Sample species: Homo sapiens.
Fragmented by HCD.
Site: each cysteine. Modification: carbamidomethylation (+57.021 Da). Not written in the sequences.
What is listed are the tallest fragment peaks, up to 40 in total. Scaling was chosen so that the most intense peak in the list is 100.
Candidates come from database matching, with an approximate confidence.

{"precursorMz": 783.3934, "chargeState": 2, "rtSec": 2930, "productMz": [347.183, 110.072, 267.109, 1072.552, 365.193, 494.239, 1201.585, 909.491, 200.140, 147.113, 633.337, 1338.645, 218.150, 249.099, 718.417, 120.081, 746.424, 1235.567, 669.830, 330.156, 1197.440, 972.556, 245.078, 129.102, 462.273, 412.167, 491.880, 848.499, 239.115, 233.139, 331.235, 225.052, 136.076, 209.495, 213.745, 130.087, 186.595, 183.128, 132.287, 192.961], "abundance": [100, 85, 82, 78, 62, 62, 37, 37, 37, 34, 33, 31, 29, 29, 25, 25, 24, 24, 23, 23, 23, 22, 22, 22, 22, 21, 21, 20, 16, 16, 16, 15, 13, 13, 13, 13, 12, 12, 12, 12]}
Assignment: NIHEYYLGNMLAK (99%)
Elemental formula: C71H108N18O20S
Precursor mass error: +0.9 ppm
Explained intensity: 75%
Backbone bonds with an ion: 10 of 12
Protein's organism: Homo sapiens
Measured neutral mass: 1564.772 Da
Marked peaks: immonium H (110.072); y1-H2O (129.102); y1-NH3 (130.087); immonium Y (136.076); y1 (147.113); a2 (200.140); y2 (218.150); HE-CO internal (239.115); HE-H2O internal (249.099); HE internal (267.109); y3 (331.235); b3-H2O (347.183); b3 (365.193); y4 (462.273); b4 (494.239); y6 (633.337); y11 2+ (669.830); y7 (746.424); y8 (909.491); y9 (1072.552); y10 (1201.585); b10 (1235.567); y11 (1338.645)